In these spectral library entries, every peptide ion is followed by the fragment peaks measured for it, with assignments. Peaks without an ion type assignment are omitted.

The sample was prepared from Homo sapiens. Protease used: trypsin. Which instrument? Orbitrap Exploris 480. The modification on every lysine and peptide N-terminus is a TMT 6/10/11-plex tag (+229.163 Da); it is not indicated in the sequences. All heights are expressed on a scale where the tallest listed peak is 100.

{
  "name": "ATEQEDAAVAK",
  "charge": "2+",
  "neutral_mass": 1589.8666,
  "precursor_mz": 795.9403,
  "peak_list": [[230.170, 100, "intact tag"], [273.212, 19, "a1"], [301.207, 27, "b1"], [376.275, 22, "y1"], [402.255, 12, "b2"], [447.312, 22, "y2"], [503.302, 10, "a3"], [531.297, 18, "b3"], [546.381, 12, "y3"], [617.418, 9, "y4"], [659.356, 15, "b4"], [688.455, 17, "y5"], [788.398, 8, "b5"], [803.482, 6, "y6"], [903.425, 52, "b6"], [974.463, 27, "b7"], [1017.498, 6, "a8"], [1045.499, 31, "b8"], [1144.561, 12, "b9"]]
}
Estimated probability: 99%